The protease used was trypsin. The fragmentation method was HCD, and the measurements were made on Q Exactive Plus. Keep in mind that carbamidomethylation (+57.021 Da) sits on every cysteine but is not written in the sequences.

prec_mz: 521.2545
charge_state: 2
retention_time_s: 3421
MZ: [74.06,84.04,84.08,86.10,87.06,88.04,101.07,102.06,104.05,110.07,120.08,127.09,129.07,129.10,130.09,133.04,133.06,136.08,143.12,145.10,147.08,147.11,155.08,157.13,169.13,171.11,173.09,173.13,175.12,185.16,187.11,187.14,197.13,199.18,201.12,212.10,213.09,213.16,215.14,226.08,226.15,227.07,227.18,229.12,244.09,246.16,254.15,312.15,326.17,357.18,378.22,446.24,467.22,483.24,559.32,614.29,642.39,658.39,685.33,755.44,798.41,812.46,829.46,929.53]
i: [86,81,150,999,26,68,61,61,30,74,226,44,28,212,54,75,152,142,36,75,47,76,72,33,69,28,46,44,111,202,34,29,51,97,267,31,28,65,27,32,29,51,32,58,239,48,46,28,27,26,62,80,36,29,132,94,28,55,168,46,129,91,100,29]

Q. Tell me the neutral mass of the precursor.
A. The calculation (m/z − 1.00728) × 2 returns 1040.494 Da.

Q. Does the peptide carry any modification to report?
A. No modification to report.

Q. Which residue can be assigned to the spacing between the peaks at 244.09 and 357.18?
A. The gap amounts to 113.09; the matching residue is leucine or isoleucine (L/I) at residue mass 113.08.

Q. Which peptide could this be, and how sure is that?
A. DQLAFYER (prob. 99%)

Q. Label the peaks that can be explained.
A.
m/z 84.04: imm E-H2O
m/z 86.10: imm L/I
m/z 88.04: a1
m/z 101.07: imm Q
m/z 102.06: imm E
m/z 120.08: imm F
m/z 136.08: imm Y
m/z 175.12: y1
m/z 226.08: b2-H2O
m/z 227.07: b2-NH3
m/z 244.09: b2
m/z 357.18: b3
m/z 467.22: y3
m/z 614.29: y4
m/z 685.33: y5
m/z 798.41: y6
Probably co-isolated: DLGPVIAEAR/2 at m/z 520.79, with b2 229.12, y2 246.16, y4 446.24, y5 559.32, y6 658.39, y7 755.44, y8 812.46